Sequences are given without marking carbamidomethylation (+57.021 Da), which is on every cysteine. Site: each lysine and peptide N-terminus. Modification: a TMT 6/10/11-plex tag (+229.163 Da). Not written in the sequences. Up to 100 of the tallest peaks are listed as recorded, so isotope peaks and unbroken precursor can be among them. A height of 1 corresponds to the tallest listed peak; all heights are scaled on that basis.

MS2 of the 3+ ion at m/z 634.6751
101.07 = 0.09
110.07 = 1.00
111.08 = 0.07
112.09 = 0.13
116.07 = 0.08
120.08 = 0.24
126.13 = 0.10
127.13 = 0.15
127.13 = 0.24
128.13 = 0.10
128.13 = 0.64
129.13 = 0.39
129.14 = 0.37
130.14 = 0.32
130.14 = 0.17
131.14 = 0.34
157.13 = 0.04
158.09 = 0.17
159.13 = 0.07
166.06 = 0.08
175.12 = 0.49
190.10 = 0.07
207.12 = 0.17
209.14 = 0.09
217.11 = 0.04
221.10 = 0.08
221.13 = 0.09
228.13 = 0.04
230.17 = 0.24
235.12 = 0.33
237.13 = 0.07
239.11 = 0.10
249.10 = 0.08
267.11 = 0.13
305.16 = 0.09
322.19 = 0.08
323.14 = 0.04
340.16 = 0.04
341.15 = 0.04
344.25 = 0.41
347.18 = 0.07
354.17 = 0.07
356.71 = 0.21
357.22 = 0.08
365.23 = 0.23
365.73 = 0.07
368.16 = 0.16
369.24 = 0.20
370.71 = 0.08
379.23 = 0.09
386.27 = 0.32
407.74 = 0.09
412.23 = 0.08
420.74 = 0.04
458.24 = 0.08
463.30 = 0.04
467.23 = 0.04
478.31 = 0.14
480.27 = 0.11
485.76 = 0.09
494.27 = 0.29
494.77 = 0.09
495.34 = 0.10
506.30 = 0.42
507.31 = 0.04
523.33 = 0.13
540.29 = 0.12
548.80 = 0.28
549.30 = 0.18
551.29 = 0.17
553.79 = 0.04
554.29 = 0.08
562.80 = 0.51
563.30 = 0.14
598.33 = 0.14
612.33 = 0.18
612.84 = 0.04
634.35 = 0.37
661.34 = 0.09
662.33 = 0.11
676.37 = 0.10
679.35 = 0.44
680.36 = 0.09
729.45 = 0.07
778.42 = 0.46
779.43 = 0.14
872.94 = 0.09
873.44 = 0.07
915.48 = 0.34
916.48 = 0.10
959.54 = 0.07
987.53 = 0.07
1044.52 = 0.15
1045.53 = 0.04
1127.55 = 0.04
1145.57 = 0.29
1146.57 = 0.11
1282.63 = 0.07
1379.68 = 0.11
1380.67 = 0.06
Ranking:
* RHPHTEHVQQTFR [0.99]
Modifications: only the fixed ones | Monoisotopic mass: 1900.9972 Da | Explained intensity: 77% | Bonds covered: 11 of 12 | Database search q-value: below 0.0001 | Measured neutral mass: 1901.003 Da | Order taken from the database: Q10-T11
Peak assignments:
- y1, 175.12
- y2, 322.19
- y4, 551.29
- y5, 679.35
- y6, 778.42
- y7, 915.48
- y7++, 458.24
- y8, 1044.52
- y9, 1145.57
- y10, 1282.63
- y11, 1379.68
- b1, 386.27
- b2, 523.33
- b4++, 379.23
- b6, 987.53
- b6++, 494.27
- b7++, 562.80
- b8++, 612.33
- b9++, 676.37
- y1-NH3, 158.09
- y2-NH3, 305.16
- y5-H2O, 661.34
- y5-NH3, 662.33
- y9-H2O, 1127.55
- b2-NH3, 506.30
- b4-NH3++, 370.71
- b5-H2O++, 420.74
- b6-NH3++, 485.76
- b7-H2O++, 553.79
- b7-NH3++, 554.29
- a2, 495.34
- a6, 959.54
- internal HP-CO, 207.12
- internal HV-CO, 209.14
- internal HT-H2O, 221.10
- internal VQ, 228.13
- internal HP, 235.12
- internal HV, 237.13
- internal HT, 239.11
- internal EH-H2O, 249.10
- internal EH, 267.11
- internal HTE, 368.16
- internal TEHV, 467.23
- imm Q, 101.07
- imm H, 110.07
- imm R-NH3, 112.09
- imm F, 120.08
- tag ion, 230.17
- reporter ion, 126.13
- reporter ion, 127.13
- reporter ion, 127.13
- reporter ion, 128.13
- reporter ion, 128.13
- reporter ion, 129.13
- reporter ion, 129.14
- reporter ion, 130.14
- reporter ion, 130.14
- reporter ion, 131.14
- imm H M+1, 111.08
- b6++ M+1, 494.77
- b2-NH3 M+1, 507.31
- b7++ M+1, 563.30
- b8++ M+1, 612.84
- y5 M+1, 680.36
- y6 M+1, 779.43
- y7 M+1, 916.48
- y8 M+1, 1045.53
- y9 M+1, 1146.57
- y11 M+1, 1380.67

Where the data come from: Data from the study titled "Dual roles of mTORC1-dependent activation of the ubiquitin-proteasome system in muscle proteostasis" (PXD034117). The origin of the sample is Mus musculus. The sample: material: skeletal muscle. The proteins underwent trypsin digestion. Note that the instrument was Q Exactive HF.